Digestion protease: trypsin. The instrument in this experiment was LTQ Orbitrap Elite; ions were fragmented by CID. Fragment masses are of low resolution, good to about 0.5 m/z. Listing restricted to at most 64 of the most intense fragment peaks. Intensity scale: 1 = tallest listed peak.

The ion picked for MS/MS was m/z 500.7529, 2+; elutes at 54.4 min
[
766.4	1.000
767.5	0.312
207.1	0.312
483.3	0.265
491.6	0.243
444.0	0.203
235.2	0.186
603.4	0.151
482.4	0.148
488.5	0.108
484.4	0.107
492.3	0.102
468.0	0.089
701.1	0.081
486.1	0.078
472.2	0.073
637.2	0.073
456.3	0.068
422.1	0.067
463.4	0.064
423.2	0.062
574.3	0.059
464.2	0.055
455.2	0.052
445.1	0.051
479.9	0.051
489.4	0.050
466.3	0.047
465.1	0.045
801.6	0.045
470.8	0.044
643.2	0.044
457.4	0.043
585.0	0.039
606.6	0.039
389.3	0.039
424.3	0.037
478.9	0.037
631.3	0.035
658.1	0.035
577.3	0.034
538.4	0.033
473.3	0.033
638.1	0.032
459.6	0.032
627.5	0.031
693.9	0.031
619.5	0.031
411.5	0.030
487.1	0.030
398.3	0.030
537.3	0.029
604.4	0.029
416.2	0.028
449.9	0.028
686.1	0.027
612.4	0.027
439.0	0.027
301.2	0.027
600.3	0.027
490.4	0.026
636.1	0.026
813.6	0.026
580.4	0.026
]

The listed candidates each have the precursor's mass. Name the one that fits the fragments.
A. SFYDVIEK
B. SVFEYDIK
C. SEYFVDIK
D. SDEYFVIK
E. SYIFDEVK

Answer: A

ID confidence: 0.95
Peak assignments:
a2: 207.1
b2: 235.2
y3: 389.3
b3: 398.3
y4: 488.5
prec-H2O 2+: 491.6
y5: 603.4
y5 isotope: 604.4
b5: 612.4
y6: 766.4
y6 isotope: 767.5